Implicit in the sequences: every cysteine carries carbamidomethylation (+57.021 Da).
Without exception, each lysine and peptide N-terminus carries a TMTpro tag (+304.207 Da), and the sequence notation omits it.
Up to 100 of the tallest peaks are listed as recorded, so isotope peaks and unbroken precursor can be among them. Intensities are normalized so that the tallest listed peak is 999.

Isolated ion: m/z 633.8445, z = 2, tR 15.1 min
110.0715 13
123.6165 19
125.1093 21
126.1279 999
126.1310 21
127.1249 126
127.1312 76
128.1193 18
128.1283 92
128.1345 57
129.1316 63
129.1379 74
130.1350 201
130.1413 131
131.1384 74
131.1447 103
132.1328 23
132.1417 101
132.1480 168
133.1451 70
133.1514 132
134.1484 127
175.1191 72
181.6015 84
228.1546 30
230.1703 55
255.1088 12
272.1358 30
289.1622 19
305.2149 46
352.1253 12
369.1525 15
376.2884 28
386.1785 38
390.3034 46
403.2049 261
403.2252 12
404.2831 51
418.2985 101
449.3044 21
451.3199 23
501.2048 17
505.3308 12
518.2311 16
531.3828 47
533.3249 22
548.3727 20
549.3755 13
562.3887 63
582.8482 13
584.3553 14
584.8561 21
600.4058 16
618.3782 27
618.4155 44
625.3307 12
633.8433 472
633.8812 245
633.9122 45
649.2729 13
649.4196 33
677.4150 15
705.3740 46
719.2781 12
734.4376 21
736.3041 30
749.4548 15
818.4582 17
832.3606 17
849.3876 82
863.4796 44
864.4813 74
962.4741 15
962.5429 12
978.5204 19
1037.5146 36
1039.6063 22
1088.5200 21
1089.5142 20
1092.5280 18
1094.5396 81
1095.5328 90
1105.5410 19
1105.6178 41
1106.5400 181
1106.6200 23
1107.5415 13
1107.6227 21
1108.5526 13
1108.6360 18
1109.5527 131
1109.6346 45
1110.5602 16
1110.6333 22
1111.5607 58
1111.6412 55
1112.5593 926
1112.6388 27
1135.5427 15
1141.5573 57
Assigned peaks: reporter ion = 126.1279; reporter ion = 126.1310; reporter ion = 127.1249; reporter ion = 127.1312; reporter ion = 128.1283; reporter ion = 128.1345; reporter ion = 129.1316; reporter ion = 129.1379; reporter ion = 130.1350; reporter ion = 130.1413; reporter ion = 131.1384; reporter ion = 131.1447; reporter ion = 132.1417; reporter ion = 132.1480; reporter ion = 133.1451; reporter ion = 133.1514; reporter ion = 134.1484; y1 = 175.1191; y2-NH3 = 272.1358; y2 = 289.1622; tag ion = 305.2149; y3-NH3 = 386.1785; a1 = 390.3034; y3 = 403.2049; b1 = 418.2985; y4-NH3 = 501.2048; y4 = 518.2311; b2 = 531.3828; b3-H2O = 600.4058; b3 = 618.4155; prec-NH3^2 = 625.3307; prec^2 = 633.8433; y5 = 649.2729; y6-NH3 = 719.2781; y6 = 736.3041; b4 = 749.4548; y7-NH3 = 832.3606; y7 = 849.3876; b5 = 864.4813; b6 = 978.5204
Putative peptide: ILSMDNNR [high, 99%]
Elemental formula: C46[13C]7H92N14[15N]2O17S
Error: +1.7 ppm
Explained intensity: 57%
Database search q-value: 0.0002

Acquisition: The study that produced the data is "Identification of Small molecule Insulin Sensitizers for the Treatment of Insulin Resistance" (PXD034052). Source species: Mus musculus. Recorded for this sample: multiplex: pooled TMTpro-16plex channels of mixed experimental conditions. Peptides were generated by digestion with trypsin. The spectra come from Orbitrap Eclipse, and fragmentation was by HCD.